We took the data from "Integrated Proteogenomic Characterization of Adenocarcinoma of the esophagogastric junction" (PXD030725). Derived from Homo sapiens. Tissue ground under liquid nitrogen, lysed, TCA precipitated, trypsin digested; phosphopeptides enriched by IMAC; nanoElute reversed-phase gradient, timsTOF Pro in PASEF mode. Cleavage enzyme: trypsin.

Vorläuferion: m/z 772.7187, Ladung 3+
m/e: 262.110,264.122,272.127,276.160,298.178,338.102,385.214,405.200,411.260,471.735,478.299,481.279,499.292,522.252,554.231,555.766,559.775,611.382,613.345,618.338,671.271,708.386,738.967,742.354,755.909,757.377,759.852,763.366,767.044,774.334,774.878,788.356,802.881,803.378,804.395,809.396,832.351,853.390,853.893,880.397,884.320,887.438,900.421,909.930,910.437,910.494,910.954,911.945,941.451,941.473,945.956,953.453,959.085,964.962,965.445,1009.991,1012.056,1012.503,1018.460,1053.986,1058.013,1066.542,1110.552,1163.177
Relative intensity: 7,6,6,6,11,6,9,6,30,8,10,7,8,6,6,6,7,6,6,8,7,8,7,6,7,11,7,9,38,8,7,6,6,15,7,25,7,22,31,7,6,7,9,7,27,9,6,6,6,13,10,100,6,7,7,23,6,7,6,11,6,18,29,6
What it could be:
#1 PSLISITSFNEWHEGTQIEK (near certain)
Calculated mass: 2315.1434 Da
Share of listed intensity explained: 49%
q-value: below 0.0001
Protein match: Glycoprotein endo-alpha-1,2-mannosidase (MANEA, Q5SRI9)
Organism: Homo sapiens
Residues the ladder does not order: P1-S2, S8-W12, E14-G15, Q17-I18, E19-K20
Annotated peaks: 276.160 y2; 298.178 b3; 411.260 b4; 499.292 y4-H2O; 555.766 y9-NH3^2+; 611.382 b6; 618.338 y5; 767.044 prec-NH3^3+; 802.881 y13^2+; 804.395 y7; 853.390 y14^2+; 853.893 y14^2+ M+1; 900.421 b16^2+; 909.930 y15^2+; 941.473 y8; 953.453 y16^2+; 1009.991 y17^2+; 1012.503 b18-NH3^2+; 1058.013 y18-NH3^2+; 1066.542 y18^2+